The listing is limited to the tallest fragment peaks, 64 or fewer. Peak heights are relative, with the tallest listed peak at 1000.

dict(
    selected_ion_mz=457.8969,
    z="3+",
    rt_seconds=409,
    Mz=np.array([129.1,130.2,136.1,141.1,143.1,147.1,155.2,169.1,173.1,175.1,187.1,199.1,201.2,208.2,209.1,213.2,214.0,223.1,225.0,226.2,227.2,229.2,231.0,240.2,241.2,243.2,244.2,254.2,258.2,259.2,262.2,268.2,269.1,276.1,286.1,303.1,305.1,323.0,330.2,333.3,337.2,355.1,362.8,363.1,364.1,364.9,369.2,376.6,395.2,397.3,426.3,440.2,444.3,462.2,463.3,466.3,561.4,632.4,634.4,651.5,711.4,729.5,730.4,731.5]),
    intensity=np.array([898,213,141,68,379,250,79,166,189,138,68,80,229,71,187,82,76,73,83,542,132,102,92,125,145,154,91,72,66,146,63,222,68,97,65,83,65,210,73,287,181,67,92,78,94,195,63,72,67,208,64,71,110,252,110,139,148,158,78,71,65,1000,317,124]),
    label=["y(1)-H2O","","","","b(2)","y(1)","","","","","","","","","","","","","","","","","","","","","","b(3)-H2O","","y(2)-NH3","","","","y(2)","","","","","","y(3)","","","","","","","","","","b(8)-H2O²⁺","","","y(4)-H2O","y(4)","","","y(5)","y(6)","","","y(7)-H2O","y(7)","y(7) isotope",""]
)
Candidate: AAEENKPAVEGEK [0.99]
Modified residues: none
Formula: C57H94N16O23
Error: +0.8 ppm
Explained intensity: 43%
Protein: Neurofilament heavy polypeptide (LOC725960, A0A7M7FZR7)
Order not fixed by the main ion series: E3-K6

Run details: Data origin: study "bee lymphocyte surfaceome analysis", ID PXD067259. Material from Apis mellifera was analysed. Protein digestion was performed with trypsin. The fragmentation method was HCD, and the measurements were made on Orbitrap Exploris 240. Fragments were measured at unit resolution, so match them within 0.5 m/z.